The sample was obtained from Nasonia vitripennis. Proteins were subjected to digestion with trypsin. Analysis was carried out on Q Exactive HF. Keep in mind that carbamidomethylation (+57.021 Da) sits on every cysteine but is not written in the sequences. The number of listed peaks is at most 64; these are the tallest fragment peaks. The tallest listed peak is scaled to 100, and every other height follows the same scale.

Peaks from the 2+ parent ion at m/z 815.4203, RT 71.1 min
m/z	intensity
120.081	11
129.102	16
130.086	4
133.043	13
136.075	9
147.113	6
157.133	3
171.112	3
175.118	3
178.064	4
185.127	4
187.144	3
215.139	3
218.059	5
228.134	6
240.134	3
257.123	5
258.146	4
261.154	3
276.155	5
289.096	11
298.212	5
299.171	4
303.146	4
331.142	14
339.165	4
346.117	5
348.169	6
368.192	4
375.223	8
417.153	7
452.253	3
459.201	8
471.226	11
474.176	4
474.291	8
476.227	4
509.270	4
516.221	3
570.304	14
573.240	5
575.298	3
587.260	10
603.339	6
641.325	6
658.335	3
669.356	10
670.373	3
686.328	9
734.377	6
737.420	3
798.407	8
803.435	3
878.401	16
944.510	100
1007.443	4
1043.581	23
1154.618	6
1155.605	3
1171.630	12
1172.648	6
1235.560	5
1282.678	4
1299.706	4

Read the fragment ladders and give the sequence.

Precursor neutral mass is 1628.826 Da (m/z 815.4203, charge state 2+).

We read the y series from the C-terminus, starting from water plus a proton (19.018):
y1 147.113: +128.095 = K
y2 276.155: +129.042 = E
y3 375.223: +99.068 = V
y4 474.291: +99.068 = V
y5 603.339: +129.048 = E
y6 734.377: +131.038 = M
y8 944.510: +210.133 = a gap consistent with L/I + P
y9 1043.581: +99.071 = V
y10 1171.630: +128.049 = Q
y11 1299.706: +128.076 = Q
From the last y ion up to MH+: 330.13 = a gap, not read here

Reading the b ions from the N-terminus, with a proton (1.007) as the start:
b2 171.112: +170.105 = a gap consistent with A + V, or G + L/I
b3 331.142: +160.030 = C(+57.02)
b4 459.201: +128.059 = Q
b5 587.260: +128.059 = Q
b6 686.328: +99.068 = V

Together the steps give <170.105>CQQV<210.133>MEVVEK, with each open stretch written as its mass.

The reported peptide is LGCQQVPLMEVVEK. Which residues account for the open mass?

LG weighs 170.106, for the gap of 170.105.
PL weighs 210.137, for the gap of 210.133.
Its calculated mass is 1628.827 Da, and the precursor gives 1628.826.

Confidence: 99%
Peak identities: 147.113 -> y1, 276.155 -> y2, 375.223 -> y3, 474.291 -> y4, 603.339 -> y5, 734.377 -> y6, 944.510 -> y8, 1043.581 -> y9, 1171.630 -> y10, 1299.706 -> y11, 171.112 -> b2, 331.142 -> b3, 459.201 -> b4, 587.260 -> b5, 686.328 -> b6, 129.102 -> y1-H2O, 130.086 -> y1-NH3, 258.146 -> y2-H2O, 1154.618 -> y10-NH3, 1282.678 -> y11-NH3, 303.146 -> a3, 658.335 -> a6, 218.059 -> int GC, 228.134 -> int QV, 257.123 -> int QQ, 289.096 -> int CQ, 346.117 -> int GCQ, 417.153 -> int CQQ, 471.226 -> int PLME, 474.176 -> int GCQQ, 516.221 -> int CQQV, 133.043 -> imm. C(cam)